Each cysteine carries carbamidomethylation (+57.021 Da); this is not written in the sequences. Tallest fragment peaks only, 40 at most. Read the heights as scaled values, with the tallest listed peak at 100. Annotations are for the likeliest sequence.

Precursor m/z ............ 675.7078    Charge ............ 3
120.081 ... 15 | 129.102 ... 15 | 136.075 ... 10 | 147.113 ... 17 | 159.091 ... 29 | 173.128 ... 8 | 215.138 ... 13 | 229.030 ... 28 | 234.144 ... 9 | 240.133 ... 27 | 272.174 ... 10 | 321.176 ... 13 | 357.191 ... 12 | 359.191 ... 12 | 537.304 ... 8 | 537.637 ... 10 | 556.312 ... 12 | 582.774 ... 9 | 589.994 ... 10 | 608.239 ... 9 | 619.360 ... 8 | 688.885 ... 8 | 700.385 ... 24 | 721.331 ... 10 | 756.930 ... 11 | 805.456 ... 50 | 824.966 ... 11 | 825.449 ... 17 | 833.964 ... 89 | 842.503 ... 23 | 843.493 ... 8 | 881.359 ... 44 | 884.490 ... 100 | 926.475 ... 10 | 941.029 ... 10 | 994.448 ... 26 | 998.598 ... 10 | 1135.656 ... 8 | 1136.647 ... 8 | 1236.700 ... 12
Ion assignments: {"129.102": "y1-H2O", "136.075": "imm. Y", "147.113": "y1", "215.138": "int(IT)", "234.144": "y2", "240.133": "b3-H2O", "321.176": "y3", "359.191": "b4", "589.994": "y16+++", "700.385": "y12++", "756.930": "y13++", "805.456": "y14++", "824.966": "y15-H2O++", "825.449": "y15-NH3++", "833.964": "y15++", "842.503": "y8", "884.490": "y16++", "941.029": "y17++", "998.598": "y9", "1135.656": "y10", "1236.700": "y11"}
Potential peptides:
1. GSITGPLYTHRPPITISSK [99%]
Mods: none
Chemical formula: C91H149N25O27
Theoretical neutral mass: 2024.1055 Da
Error: -1.9 ppm
Explained intensity: 64%
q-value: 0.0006
Protein match: Neurofilament medium polypeptide (NEFM, P07197)
Location: 417-435
Precursor neutral mass: 2024.102 Da
Cleavage: one end was not made by the enzyme
Residues the ladder does not order: G1-S2, P12-I16

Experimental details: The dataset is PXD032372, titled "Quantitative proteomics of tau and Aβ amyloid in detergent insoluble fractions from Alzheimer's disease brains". The sample analysed here came from Homo sapiens. Recorded for this sample: material: frontal cortex; clinical group: Alzheimer's disease. For digestion, trypsin was used. Fragment spectra were generated by HCD and measured on Orbitrap Eclipse.